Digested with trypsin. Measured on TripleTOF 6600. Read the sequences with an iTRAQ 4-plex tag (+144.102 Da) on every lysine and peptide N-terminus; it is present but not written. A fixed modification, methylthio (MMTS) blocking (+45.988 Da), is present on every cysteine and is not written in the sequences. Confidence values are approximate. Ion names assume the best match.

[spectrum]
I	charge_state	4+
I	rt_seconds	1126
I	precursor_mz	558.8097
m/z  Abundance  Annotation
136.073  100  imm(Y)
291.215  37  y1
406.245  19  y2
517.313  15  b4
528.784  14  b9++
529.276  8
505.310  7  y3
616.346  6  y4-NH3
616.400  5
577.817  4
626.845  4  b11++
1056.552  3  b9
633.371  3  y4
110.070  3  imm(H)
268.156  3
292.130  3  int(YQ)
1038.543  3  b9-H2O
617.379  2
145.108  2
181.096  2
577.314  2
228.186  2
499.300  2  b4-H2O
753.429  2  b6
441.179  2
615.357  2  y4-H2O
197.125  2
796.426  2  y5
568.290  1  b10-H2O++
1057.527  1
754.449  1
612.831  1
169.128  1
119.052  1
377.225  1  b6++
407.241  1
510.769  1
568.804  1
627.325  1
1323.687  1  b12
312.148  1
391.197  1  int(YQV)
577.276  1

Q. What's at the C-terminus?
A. That is lysine (K).

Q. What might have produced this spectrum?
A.
- ITSAVHSTDPVAIYQVDK [confident, 99%]

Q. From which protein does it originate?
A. FAS1 domain-containing protein (COLO4_35983, A0A1R3GBI6), residues 171 to 188.

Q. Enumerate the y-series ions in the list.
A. y1, y2, y3, y4 and y5.

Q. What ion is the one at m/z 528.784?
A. m/z: 528.784 | Ion: b9++ | Description: the first 9 residues (ITSAVHSTD), charge 2+

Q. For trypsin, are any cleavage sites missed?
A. None.